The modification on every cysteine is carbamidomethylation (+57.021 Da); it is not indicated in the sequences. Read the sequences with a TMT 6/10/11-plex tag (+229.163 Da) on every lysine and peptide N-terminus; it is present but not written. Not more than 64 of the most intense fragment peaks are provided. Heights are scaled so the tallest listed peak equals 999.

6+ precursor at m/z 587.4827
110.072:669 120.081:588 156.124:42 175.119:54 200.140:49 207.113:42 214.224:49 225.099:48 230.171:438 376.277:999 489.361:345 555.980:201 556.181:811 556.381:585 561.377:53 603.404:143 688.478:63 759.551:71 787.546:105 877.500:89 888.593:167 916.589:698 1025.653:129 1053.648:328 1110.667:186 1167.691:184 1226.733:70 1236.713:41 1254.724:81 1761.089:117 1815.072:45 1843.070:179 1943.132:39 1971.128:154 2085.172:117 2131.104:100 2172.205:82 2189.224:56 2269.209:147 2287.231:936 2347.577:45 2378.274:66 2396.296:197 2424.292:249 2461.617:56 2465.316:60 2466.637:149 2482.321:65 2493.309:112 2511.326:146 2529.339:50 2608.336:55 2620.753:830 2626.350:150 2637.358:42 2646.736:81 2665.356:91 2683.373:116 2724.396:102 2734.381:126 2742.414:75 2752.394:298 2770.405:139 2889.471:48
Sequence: TKVEHGGSSGSKQNSDHSN(deam)GSFNLK
Match confidence: more likely than not
Not ruled out: none close
Precursor neutral mass: 3518.853 Da
Annotated peaks:
  376.277 y1+ +K
  489.361 y2+ +L
  603.404 y3+ +N
  688.478 b2+ +TK
  787.546 b3+ +V
  916.589 b4+ +E
  1053.648 b5+ +H
  1110.667 b6+ +G
  1167.691 b7+ +G
  1254.724 b8+ +S
  1843.070 b12+
  1971.128 b13+ +Q
  2085.172 b14+ +N
  2172.205 b15+ +S
  2287.231 b16+ +D
  2424.292 b17+ +H
  2511.326 b18+ +S
  2626.350 b19+ +N(deam)
  2683.373 b20+ +G
  2770.405 b21+ +S
  877.500 y6-NH3+
  1236.713 b8-H2O+
  2269.209 b16-H2O+
  2493.309 b18-H2O+
  2608.336 b19-H2O+
  2665.356 b20-H2O+
  2752.394 b21-H2O+
  759.551 a3+
  888.593 a4+
  1025.653 a5+
  1226.733 a8+
  1815.072 a12+
  1943.132 a13+
  2396.296 a17+
  2742.414 a21+
  225.099 int. HS
  110.072 immonium H
  120.081 immonium F
  230.171 whole tag

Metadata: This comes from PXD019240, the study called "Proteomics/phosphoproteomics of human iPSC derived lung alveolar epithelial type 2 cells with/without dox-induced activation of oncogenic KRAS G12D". The sample material stems from Homo sapiens. Sample details: strain: iPSC line with NKX2-1 GFP and SFTPC tdTomato reporters; material: iPSC-derived alveolar epithelial type 2 cells; genotype: doxycycline-inducible KRAS G12D in AAVS1; extract: whole proteome; tmt mix: doxycycline vs vehicle. Cleaved with trypsin. Measurements were performed with Q Exactive HF-X as the instrument. Fragments with a clear isotope pattern were recalculated as singly charged ions.